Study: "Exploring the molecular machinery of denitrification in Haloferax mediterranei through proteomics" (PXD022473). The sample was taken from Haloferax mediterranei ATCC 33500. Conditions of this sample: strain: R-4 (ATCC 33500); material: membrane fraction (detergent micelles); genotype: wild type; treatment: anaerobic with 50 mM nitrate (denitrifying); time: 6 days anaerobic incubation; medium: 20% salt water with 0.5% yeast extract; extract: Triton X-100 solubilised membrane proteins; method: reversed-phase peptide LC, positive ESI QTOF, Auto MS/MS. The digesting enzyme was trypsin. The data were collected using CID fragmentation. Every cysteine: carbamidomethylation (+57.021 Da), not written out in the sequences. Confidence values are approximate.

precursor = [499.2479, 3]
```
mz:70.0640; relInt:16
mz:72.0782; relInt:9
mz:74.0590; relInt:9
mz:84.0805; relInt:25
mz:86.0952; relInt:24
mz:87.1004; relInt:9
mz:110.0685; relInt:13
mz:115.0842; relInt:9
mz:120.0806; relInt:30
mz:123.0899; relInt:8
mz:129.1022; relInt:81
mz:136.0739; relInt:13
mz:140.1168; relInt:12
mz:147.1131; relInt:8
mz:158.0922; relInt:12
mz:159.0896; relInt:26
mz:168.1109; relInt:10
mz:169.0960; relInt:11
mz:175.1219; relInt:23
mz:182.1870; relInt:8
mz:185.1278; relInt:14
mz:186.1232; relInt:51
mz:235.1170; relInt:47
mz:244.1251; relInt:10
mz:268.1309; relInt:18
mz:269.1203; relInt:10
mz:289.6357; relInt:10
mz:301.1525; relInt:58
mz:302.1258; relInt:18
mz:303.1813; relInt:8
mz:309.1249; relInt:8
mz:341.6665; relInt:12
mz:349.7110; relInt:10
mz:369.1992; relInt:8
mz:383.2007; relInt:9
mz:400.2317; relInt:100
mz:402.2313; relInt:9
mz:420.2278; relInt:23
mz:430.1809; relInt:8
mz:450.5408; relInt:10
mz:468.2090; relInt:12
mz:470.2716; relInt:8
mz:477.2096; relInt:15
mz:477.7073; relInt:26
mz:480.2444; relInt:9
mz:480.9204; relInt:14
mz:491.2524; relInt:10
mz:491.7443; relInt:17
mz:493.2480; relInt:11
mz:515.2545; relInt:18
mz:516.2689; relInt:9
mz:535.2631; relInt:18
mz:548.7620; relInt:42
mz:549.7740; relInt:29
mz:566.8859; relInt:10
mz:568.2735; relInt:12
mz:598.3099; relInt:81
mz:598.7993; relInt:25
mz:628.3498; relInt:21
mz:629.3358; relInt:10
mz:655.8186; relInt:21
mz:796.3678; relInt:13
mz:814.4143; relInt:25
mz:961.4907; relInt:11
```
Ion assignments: Imm-P (70.0640) | Imm-K-NH3 (84.0805) | Imm-L/I (86.0952) | Imm-H (110.0685) | Imm-F (120.0806) | y1-NH3 (158.0922) | Imm-W (159.0896) | b2-H2O (168.1109) | b2-NH3 (169.0960) | y1 (175.1219) | b2 (186.1232) | internal PH (235.1170) | b5++ (268.1309) | b3 (301.1525) | y2 (303.1813) | b6++ (341.6665) | y3-NH3 (383.2007) | y3 (400.2317) | y11+++ (480.2444) | b8++ (491.2524) | prec-H2O+++ (493.2480) | y4 (515.2545) | b5 (535.2631) | b9++ (548.7620) | y8++ (549.7740) | y9++ (598.3099) | y5 (628.3498) | y10++ (655.8186) | y6 (814.4143) | y7 (961.4907)
Match: GKDPHFWLDPQR (90%)
Modified residues: none
Chemical formula: C69H98N20O18
Calculated mass: 1494.7368 Da
Error: -10.0 ppm
Matched intensity: 62%
Bond coverage: 11 of 11
Protein match: Adhesin (znuA, I3R775)
Position in protein: 161-172
Taxon: Haloferax mediterranei
Measured neutral mass: 1494.722 Da